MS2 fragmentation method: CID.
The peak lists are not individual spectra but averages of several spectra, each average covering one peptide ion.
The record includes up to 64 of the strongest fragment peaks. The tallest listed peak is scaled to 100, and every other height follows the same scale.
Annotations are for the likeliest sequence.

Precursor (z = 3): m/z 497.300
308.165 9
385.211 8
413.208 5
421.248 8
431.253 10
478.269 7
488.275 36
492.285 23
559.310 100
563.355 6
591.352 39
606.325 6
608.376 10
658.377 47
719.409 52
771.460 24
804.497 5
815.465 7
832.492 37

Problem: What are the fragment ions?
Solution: {"431.253": "y5", "488.275": "y6", "559.310": "y7", "658.377": "y8", "771.460": "y9", "308.165": "b3", "421.248": "b4", "492.285": "b5", "591.352": "b6", "719.409": "b7", "832.492": "b8", "815.465": "b8-17", "563.355": "a6", "804.497": "a8"}

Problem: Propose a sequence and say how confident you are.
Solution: LGHLAVQLVAGGGGIK
Assignment confidence: firm, 99%

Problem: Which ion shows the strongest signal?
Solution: The ion observed at m/z 559.310 is y7. It represents the last 7 residues (AGGGGIK), charge 1+.

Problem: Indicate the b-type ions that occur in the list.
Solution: b3, b4, b5, b6, b7 and b8.